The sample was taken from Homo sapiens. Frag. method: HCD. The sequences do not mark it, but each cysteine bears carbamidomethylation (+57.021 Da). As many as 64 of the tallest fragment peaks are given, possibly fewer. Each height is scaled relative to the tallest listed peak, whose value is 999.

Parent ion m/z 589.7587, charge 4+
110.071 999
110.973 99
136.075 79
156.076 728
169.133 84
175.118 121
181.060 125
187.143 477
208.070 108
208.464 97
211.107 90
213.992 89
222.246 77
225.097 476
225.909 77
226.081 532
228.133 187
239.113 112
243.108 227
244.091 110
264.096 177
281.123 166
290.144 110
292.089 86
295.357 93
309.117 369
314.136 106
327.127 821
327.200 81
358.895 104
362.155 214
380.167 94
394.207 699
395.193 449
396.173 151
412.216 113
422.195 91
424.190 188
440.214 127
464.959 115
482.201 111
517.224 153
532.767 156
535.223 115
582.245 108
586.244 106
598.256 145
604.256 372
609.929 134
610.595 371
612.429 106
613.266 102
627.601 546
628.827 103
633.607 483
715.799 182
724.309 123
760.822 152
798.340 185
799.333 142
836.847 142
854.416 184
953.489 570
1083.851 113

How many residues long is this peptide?
Residue count: 21.

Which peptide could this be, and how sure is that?
* ENTIAGAN(deam)HTHTFYGHSHHSH, confident

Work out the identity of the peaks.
{"110.071": "Imm-H", "327.127": "b3-H2O+", "156.076": "y1+", "226.081": "b2-H2O+", "633.607": "y17+++", "225.097": "y2-H2O+", "604.256": "y5+", "243.108": "y2+", "362.155": "y3-H2O+", "798.340": "y7+", "517.224": "y4+", "609.929": "y16+++", "440.214": "b4-H2O+", "724.309": "y12++", "239.113": "int. HT", "244.091": "b2+", "586.244": "y5-H2O+", "380.167": "y3+", "136.075": "Imm-Y"}

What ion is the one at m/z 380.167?
That peak, m/z 380.167, is y3+: the last 3 residues (HSH), charge 1+.

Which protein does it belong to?
Uncharacterized protein C10orf62 (C10orf62, Q5T681), residues 187 to 207.